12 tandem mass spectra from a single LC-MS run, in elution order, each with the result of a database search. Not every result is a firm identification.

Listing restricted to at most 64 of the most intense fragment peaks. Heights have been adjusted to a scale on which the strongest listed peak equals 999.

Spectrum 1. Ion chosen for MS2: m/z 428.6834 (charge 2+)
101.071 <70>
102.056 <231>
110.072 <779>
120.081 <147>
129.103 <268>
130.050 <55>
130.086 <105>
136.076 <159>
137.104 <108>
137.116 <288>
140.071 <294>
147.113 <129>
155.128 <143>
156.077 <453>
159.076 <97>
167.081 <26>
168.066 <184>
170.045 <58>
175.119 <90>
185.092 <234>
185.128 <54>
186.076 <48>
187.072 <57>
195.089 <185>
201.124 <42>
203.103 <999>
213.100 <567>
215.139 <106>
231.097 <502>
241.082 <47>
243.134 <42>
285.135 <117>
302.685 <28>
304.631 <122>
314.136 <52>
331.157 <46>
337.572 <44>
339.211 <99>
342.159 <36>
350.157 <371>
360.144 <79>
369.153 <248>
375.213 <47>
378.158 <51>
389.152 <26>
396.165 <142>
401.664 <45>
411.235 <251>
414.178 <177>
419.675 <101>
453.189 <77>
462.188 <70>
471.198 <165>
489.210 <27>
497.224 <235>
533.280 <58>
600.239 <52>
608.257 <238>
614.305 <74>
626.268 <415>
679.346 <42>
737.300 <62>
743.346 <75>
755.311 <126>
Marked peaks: 156.077: y1 +H, 213.100: y2 +G, 350.157: y3 +H, 497.224: y4 +F, 626.268: y5 +E, 755.311: y6 +E, 378.158: y6++, 231.097: b2 +TE, 360.144: b3 +E, 195.089: y2-H2O, 608.257: y5-H2O, 304.631: y5-H2O++, 737.300: y6-H2O, 369.153: y6-H2O++, 203.103: a2, 419.675: prec-H2O++, 285.135: int FH, 342.159: int FHG, 396.165: int EFH-H2O, 414.178: int EFH, 471.198: int EFHG, 102.056: Imm-E, 110.072: Imm-H, 120.081: Imm-F
Putative peptide: TEEFHGH
Confidence: very high

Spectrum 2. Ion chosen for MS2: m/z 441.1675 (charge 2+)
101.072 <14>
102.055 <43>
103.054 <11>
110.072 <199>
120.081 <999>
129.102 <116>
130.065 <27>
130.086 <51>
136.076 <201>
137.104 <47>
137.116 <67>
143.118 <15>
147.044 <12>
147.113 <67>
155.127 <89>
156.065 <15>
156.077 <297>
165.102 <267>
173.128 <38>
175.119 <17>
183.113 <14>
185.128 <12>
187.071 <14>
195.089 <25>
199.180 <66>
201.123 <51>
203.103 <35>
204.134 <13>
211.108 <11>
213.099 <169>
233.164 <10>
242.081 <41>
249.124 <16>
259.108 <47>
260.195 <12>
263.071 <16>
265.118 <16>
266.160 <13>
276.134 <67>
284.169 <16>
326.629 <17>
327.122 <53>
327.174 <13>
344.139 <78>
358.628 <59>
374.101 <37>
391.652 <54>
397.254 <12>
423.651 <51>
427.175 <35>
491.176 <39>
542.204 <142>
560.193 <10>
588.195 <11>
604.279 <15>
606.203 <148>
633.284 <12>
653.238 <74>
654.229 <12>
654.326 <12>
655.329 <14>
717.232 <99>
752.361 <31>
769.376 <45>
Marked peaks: 156.077: y1 +H, 213.099: y2 +G, 344.139: y3 +M, 491.176: y4 +M(ox), 606.203: y5 +D, 276.134: b2 +FQ, 195.089: y2-H2O, 427.175: y4-CH4SO, 542.204: y5-CH4SO, 588.195: y5-H2O, 717.232: y6-NH3, 358.628: y6-H2O++, 259.108: b2-NH3, 263.071: int DM(ox), 101.072: Imm-Q, 110.072: Imm-H, 120.081: Imm-F
Putative peptide: FQDM(ox)MGH
Confidence: high

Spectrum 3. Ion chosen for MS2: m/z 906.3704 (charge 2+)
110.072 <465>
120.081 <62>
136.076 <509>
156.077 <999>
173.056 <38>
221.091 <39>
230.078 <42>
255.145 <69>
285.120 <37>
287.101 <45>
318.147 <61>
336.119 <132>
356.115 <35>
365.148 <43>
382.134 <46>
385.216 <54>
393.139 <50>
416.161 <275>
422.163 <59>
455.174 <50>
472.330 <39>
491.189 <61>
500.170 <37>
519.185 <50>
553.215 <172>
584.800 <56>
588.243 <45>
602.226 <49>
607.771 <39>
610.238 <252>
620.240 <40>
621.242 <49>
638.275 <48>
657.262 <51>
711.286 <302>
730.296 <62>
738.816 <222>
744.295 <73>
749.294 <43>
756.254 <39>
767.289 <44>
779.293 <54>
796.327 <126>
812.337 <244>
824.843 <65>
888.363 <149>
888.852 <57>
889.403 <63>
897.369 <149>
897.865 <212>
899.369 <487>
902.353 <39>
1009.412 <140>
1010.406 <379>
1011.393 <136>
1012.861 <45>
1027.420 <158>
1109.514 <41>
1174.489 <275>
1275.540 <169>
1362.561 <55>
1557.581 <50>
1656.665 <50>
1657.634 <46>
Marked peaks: 156.077: y1 +H, 255.145: y2 +V, 1027.420: y9, 1174.489: y10 +F, 1275.540: y11 +T, 638.275: y11++, 1362.561: y12 +S, 738.816: y14++ +GG, 796.327: y15++ +D, 824.843: y16++ +G, 221.091: b2 +YG, 336.119: b3 +D, 393.139: b4 +G, 1557.581: b15, 779.293: b15++, 1656.665: b16 +V, 1009.412: y9-H2O, 1010.406: y9-NH3, 730.296: y14-NH3++, 519.185: b6-H2O, 620.240: b7-H2O, 767.289: b8-H2O, 365.148: a4, 897.369: prec-H2O++, 897.865: prec-NH3++, 173.056: int GD, 230.078: int GDG, 110.072: Imm-H, 120.081: Imm-F, 136.076: Imm-Y
Putative peptide: YGDGGSTFQ(deam)STTGHC(cam)VH
Confidence: very high

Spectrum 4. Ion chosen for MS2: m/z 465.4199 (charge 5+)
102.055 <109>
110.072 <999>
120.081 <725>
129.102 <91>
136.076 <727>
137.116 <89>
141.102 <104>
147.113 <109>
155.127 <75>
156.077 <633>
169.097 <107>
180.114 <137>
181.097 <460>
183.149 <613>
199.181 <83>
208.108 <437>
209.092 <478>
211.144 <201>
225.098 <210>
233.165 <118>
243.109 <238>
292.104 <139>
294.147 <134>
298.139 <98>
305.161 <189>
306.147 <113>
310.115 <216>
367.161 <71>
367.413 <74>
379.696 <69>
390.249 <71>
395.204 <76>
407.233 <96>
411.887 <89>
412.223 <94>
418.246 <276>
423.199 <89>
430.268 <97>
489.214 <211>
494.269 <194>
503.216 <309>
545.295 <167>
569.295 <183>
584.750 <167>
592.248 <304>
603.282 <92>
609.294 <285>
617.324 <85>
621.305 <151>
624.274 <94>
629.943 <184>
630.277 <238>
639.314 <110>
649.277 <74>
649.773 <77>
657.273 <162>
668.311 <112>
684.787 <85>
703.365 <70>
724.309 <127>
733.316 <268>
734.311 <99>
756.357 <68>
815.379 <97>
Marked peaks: 156.077: y1 +H, 243.109: y2 +S, 657.273: y6, 503.216: y10++, 584.750: y11++ +Y, 649.277: y12++ +E, 684.787: y13++ +A, 733.316: y14++ +P, 489.214: y14+++, 592.248: y17+++ +GDH, 629.943: y18+++ +L, 225.098: y2-H2O, 724.309: y14-H2O++, 208.108: b2-H2O, 209.092: b2-NH3, 305.161: b3-H2O, 306.147: b3-NH3, 418.246: b4-H2O, 141.102: int PA-CO, 169.097: int PA, 183.149: int PL-CO, 211.144: int PL, 298.139: int PAE, 310.115: int GDH, 423.199: int LGDH, 102.055: Imm-E, 110.072: Imm-H, 136.076: Imm-Y, 630.277: y18+++ M+1, 649.773: y12++ M+1
Putative peptide: QPPLLGDHPAEYGGPHGGYHSH
Confidence: high

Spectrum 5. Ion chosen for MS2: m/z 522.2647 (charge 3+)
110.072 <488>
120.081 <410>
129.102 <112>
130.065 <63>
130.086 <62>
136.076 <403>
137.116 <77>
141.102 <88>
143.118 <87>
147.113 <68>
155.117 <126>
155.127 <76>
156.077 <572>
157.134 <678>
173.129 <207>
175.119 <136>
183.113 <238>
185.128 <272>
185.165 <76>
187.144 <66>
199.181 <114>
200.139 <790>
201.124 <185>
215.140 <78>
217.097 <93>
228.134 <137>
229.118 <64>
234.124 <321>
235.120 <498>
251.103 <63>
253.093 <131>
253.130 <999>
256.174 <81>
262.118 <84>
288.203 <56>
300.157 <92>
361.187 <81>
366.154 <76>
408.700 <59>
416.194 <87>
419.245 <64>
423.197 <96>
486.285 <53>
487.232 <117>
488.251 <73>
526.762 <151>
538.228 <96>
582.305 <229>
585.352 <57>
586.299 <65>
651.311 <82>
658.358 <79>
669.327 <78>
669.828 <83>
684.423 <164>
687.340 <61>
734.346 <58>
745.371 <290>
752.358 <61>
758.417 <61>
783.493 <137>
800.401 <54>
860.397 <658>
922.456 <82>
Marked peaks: 156.077: y1 +H, 253.130: y2 +P, 416.194: y3 +Y, 487.232: y4 +A, 586.299: y5 +V, 687.340: y6 +T, 526.762: y9++ +HDI, 669.327: y12++ +DAV, 228.134: b2 +NL, 235.120: y2-H2O, 200.139: a2, 300.157: int LDA, 423.197: int DAVH, 110.072: Imm-H, 136.076: Imm-Y, 669.828: y12++ M+1
Putative peptide: NLDAVHDITVAYPH
Confidence: very high

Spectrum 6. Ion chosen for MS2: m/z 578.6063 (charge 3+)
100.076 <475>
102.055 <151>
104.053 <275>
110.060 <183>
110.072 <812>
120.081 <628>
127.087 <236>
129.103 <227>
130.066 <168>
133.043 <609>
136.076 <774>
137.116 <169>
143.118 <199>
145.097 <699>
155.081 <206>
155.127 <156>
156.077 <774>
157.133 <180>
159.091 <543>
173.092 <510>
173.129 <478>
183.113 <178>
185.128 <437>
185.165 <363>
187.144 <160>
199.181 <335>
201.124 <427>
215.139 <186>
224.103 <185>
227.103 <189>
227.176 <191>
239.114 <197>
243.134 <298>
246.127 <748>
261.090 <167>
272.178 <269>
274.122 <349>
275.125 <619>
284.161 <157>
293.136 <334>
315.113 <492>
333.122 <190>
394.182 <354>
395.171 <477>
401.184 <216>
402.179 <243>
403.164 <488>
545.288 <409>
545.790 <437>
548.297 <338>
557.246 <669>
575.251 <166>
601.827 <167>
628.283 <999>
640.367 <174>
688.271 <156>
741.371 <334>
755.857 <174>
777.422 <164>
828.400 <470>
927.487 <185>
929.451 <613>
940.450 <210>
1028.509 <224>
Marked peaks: 156.077: y1 +H, 293.136: y2 +H, 394.182: y3 +T, 557.246: y4 +Y, 628.283: y5 +A, 741.371: y6 +L, 828.400: y7 +S, 929.451: y8 +T, 1028.509: y9 +V, 173.092: b2 +AT, 333.122: b3 +C(cam), 575.251: b5 +IE, 275.125: y2-H2O, 155.081: b2-H2O, 315.113: b3-H2O, 688.271: b6-H2O, 145.097: a2, 157.133: int LA-CO, 173.129: int VT-CO, 183.113: int VT-H2O, 185.128: int LA, 201.124: int VT, 215.139: int IE-CO, 239.114: int TH, 243.134: int IE, 246.127: int C(cam)I-CO, 261.090: int EM, 274.122: int C(cam)I, 402.179: int YTH, 403.164: int C(cam)IE, 102.055: Imm-E, 104.053: Imm-M, 110.072: Imm-H, 133.043: Imm-C(cam), 136.076: Imm-Y
Putative peptide: ATC(cam)IEMVTSLAYTHH
Confidence: very high

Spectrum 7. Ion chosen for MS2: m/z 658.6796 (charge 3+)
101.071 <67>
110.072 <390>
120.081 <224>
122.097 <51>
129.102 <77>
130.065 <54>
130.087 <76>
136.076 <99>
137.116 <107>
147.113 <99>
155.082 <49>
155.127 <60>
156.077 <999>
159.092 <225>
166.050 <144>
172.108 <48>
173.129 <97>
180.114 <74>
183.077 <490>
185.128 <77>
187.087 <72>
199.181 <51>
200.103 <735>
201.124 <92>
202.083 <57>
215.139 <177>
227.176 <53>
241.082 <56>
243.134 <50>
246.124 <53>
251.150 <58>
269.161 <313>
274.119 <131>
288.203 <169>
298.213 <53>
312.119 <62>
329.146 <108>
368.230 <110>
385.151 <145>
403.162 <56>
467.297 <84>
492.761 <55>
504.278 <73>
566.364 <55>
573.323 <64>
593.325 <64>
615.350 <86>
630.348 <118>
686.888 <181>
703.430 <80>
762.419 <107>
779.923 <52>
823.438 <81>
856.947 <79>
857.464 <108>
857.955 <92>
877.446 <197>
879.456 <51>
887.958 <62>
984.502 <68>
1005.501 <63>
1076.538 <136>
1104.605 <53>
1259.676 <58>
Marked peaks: 156.077: y1 +H, 269.161: y2 +I, 368.230: y3 +V, 467.297: y4 +V, 566.364: y5 +V, 703.430: y6 +H, 573.323: y10++, 1259.676: y11 +N, 630.348: y11++, 686.888: y12++ +L, 779.923: y13++ +W, 823.438: y14++ +S, 887.958: y15++ +E, 200.103: b2 +AQ, 329.146: b3 +E, 251.150: y2-H2O, 879.456: y15-NH3++, 183.077: b2-NH3, 312.119: b3-NH3, 172.108: a2, 202.083: int NS, 246.124: int SW-CO, 274.119: int SW, 298.213: int VVV, 385.151: int ESW-H2O, 403.162: int ESW, 101.071: Imm-Q, 110.072: Imm-H, 159.092: Imm-W
Putative peptide: AQESWLNSNLQHVVVIH
Confidence: very high

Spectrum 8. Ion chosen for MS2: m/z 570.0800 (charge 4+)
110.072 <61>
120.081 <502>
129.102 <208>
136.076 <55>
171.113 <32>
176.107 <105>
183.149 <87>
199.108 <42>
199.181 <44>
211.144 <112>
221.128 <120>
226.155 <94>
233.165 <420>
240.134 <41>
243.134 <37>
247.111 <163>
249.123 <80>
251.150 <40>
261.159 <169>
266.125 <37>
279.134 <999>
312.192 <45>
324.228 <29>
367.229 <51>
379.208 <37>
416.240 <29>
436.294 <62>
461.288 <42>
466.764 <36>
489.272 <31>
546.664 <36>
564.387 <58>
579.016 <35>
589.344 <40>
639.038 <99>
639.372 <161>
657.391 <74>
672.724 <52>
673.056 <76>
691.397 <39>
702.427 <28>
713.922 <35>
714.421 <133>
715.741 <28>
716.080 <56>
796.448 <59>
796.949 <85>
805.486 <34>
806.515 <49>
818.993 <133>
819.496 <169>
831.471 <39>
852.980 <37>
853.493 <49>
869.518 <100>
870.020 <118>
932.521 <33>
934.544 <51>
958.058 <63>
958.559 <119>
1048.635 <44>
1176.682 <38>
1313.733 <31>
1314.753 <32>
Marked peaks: 279.134: y2 +PY, 489.272: y4 +PI, 714.421: y6 +PK, 796.949: y13++, 853.493: y14++ +L, 958.559: y16++ +PL, 639.372: y16+++, 673.056: y17+++ +T, 261.159: b2 +IF, 1048.635: b18++, 934.544: b16-H2O++, 233.165: a2, 171.113: int TP-CO, 183.149: int PL-CO, 199.108: int TP, 211.144: int PL, 221.128: int FT-CO, 226.155: int KP, 243.134: int Q(deam)I, 249.123: int FT, 251.150: int LH, 312.192: int TPL, 324.228: int PLL, 436.294: int PKPI, 461.288: int PLLH, 110.072: Imm-H, 120.081: Imm-F, 136.076: Imm-Y
Putative peptide: IFTPLLHQ(deam)IELEKPKPIPY
Confidence: moderate
Other candidates: IFTPLLHQIELEKPKPIPY as its M+1 isotope (very low)
Either deamidation, or the instrument picked a heavier isotope.

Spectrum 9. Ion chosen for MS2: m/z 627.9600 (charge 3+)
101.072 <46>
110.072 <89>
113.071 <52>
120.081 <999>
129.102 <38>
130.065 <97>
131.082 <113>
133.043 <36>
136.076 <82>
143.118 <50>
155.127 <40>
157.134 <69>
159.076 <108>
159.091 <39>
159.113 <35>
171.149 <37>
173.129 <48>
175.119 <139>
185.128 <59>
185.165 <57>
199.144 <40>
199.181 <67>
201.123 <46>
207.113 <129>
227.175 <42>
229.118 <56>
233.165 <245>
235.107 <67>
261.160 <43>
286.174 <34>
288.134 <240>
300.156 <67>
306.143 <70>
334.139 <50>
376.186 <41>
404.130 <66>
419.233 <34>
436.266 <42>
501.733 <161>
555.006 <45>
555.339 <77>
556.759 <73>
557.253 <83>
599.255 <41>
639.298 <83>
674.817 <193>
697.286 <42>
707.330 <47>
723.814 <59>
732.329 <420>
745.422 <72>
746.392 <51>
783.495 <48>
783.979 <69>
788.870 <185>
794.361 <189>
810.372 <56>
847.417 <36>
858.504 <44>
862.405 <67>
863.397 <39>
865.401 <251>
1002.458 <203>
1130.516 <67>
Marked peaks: 175.119: y1 +R, 707.330: y5, 794.361: y6 +S, 865.401: y7 +A, 1002.458: y8 +H, 501.733: y8++, 1130.516: y9 +Q, 639.298: y10++ +F, 674.817: y11++ +A, 862.405: y14++ +FID, 159.076: b2 +AS, 306.143: b3 +F, 419.233: b4 +I, 732.329: b13++, 788.870: b14++ +L, 556.759: y9-H2O++, 557.253: y9-NH3++, 288.134: b3-H2O, 863.397: b8-NH3, 723.814: b13-NH3++, 131.082: a2, 201.123: int ID-CO, 207.113: int SF-CO, 229.118: int ID, 233.165: int FI-CO, 235.107: int SF, 261.160: int FI, 300.156: int IDA, 334.139: int DAF, 376.186: int FID, 101.072: Imm-Q, 110.072: Imm-H, 120.081: Imm-F, 133.043: Imm-C(cam)
Putative peptide: ASFIDAFQHASC(cam)QLMR
Confidence: high

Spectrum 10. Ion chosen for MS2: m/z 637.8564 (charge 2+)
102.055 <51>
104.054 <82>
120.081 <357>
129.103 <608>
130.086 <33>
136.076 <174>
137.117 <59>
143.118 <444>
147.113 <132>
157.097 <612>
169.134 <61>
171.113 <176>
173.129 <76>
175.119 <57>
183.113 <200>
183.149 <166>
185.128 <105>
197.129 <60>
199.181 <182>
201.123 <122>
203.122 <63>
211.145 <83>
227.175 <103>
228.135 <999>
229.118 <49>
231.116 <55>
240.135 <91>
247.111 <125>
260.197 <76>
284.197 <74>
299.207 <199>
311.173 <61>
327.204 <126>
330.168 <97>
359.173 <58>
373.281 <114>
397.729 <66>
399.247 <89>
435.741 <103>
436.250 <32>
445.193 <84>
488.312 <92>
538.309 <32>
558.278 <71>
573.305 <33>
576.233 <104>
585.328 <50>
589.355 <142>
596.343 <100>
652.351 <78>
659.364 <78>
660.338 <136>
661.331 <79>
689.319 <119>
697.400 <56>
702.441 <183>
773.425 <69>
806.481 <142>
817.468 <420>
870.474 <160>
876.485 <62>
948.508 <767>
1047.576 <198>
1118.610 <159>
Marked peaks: 147.113: y1 +K, 260.197: y2 +I, 373.281: y3 +I, 488.312: y4 +D, 589.355: y5 +T, 702.441: y6 +I, 817.468: y7 +D, 948.508: y8 +M, 1047.576: y9 +V, 1118.610: y10 +A, 157.097: b2 +GV, 228.135: b3 +A, 327.204: b4 +V, 130.086: y1-NH3, 129.103: a2, 299.207: a4, 143.118: int VA-CO, 171.113: int VA, 199.181: int II-CO, 201.123: int DI-CO, 203.122: int VM-CO, 227.175: int II, 229.118: int DI, 231.116: int VM, 330.168: int DIT, 445.193: int DITD, 104.054: Imm-M
Putative peptide: GVAVMDITDIIK
Confidence: very high

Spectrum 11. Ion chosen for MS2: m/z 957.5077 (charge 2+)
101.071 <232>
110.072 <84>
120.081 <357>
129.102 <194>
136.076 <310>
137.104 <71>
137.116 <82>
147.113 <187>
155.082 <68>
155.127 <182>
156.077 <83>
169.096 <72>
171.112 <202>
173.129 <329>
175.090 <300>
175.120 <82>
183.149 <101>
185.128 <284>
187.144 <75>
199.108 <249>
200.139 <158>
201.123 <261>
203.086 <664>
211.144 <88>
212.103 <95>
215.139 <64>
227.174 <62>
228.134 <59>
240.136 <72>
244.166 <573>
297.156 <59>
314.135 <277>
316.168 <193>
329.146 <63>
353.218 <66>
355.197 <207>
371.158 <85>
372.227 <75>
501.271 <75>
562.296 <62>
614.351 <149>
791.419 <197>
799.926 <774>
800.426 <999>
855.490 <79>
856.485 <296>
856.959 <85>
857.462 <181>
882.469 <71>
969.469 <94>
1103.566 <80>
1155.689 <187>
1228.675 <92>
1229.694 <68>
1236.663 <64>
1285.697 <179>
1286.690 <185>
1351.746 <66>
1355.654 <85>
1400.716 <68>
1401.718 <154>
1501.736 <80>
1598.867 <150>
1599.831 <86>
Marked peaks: 147.113: y1 +K, 244.166: y2 +P, 372.227: y3 +Q, 501.271: y4 +E, 614.351: y5 +L, 855.490: y7 +QI, 1228.675: y10 +PYL, 1285.697: y11 +G, 1400.716: y12 +D, 1598.867: y14 +PT, 799.926: y14++, 203.086: b2 +MA, 316.168: b3 +L, 129.102: y1-H2O, 355.197: y3-NH3, 791.419: y14-NH3++, 175.090: a2, 314.135: int PTD, 371.158: int PTDG, 101.071: Imm-Q, 136.076: Imm-Y, 800.426: y14++ M+1, 1286.690: y11 M+1
Putative peptide: MALPTDGPYLQILEQPK
Confidence: very high

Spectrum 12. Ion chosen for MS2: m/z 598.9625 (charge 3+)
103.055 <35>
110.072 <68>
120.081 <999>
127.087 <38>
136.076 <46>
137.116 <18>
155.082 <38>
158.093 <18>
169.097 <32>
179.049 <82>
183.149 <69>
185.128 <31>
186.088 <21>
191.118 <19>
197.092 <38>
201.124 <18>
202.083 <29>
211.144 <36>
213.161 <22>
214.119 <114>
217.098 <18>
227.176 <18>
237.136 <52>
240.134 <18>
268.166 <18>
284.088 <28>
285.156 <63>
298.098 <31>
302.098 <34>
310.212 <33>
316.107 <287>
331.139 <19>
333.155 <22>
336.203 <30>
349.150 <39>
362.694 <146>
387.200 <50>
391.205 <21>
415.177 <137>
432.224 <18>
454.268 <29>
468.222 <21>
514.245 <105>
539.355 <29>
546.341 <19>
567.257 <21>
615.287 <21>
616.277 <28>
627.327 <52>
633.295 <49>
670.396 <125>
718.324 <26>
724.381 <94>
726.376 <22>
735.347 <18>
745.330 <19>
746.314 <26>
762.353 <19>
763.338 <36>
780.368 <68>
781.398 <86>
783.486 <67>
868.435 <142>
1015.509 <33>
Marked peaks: 179.049: y1 +C(cam), 316.107: y2 +H, 415.177: y3 +V, 514.245: y4 +V, 627.327: y5 +I, 724.381: y6 +P, 362.694: y6++, 781.398: y7 +G, 391.205: y7++, 868.435: y8 +S, 1015.509: y9 +F, 214.119: b2 +VN, 285.156: b3 +A, 432.224: b4 +F, 633.295: b6 +SN, 780.368: b7 +F, 298.098: y2-H2O, 197.092: b2-NH3, 615.287: b6-H2O, 616.277: b6-NH3, 762.353: b7-H2O, 763.338: b7-NH3, 127.087: int GP-CO, 155.082: int GP, 158.093: int NA-CO, 183.149: int PI-CO, 186.088: int NA, 202.083: int SN, 211.144: int PI, 213.161: int IV, 237.136: int VH, 268.166: int GPI, 310.212: int PIV, 331.139: int FSN-H2O, 333.155: int NAF, 336.203: int VVH, 349.150: int FSN, 546.341: int PIVVH, 110.072: Imm-H, 120.081: Imm-F
Putative peptide: VNAFSNFFSGPIVVHC(cam)
Confidence: very high

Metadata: Species: Homo sapiens. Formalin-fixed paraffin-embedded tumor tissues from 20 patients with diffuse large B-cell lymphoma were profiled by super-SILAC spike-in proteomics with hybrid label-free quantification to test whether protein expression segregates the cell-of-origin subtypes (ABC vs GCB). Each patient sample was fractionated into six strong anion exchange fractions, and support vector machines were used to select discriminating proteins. Sample conditions: material: formalin-fixed paraffin-embedded tumor tissue; clinical group: diffuse large B-cell lymphoma; mixed: patient tumor and super-SILAC cell line standard; extract: tryptic peptides, strong anion exchange fractionation. Spectra were acquired by HCD fragmentation.